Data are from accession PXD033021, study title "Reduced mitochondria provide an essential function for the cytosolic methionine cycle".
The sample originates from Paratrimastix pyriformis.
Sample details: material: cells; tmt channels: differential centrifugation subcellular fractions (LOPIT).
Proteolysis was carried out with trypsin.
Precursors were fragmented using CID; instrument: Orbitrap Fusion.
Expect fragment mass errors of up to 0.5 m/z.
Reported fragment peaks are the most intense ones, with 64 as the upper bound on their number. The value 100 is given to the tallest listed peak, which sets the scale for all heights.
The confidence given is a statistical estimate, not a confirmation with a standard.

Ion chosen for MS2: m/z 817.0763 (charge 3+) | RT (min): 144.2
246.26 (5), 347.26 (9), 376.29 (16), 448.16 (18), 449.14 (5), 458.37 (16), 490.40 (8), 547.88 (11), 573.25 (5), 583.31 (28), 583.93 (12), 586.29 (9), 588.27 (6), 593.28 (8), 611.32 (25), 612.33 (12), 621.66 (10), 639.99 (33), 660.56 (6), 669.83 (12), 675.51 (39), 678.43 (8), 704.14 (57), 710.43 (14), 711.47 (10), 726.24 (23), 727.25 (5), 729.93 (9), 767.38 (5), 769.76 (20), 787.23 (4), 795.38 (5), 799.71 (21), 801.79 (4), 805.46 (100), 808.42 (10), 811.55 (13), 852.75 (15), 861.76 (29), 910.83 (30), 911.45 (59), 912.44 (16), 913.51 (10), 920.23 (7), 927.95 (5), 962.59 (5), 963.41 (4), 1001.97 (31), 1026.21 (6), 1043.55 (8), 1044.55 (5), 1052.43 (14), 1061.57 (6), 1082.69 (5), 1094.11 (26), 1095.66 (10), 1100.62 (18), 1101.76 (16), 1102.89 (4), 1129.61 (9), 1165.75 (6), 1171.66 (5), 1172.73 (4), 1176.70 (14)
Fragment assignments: 246.26: y2 | 347.26: y3 | 448.16: y4 | 611.32: y5 | 710.43: y6 | 1043.55: y9 | 1100.62: y10 | 1171.66: y11 | 586.29: y11^2+ | 678.43: y13^2+ | 490.40: b6^2+ | 547.88: b7^2+ | 1165.75: b8 | 639.99: b9^2+ | 675.51: b10^2+ | 704.14: b11^2+ | 769.76: b12^2+ | 920.23: b15^2+ | 1001.97: b16^2+ | 1052.43: b17^2+ | 593.28: y5-H2O | 962.59: b6-NH3 | 910.83: b15-H2O^2+ | 449.14: y4 iso1 | 612.33: y5 iso1 | 1044.55: y9 iso1 | 1101.76: y10 iso1 | 1172.73: y11 iso1
Likeliest peptide: [+229.1629]-TDQEYIDALAGMTTVYTTAR
Estimated confidence: 99%
Mods: a TMT 6/10/11-plex tag on the N-terminus; Chemical formula: C103[13C]4H170N25[15N]O37S; Calculated monoisotopic mass: 2448.2045 Da; Precursor error: +1.0 ppm; Matched intensity: 44%; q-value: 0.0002; Species: Paratrimastix pyriformis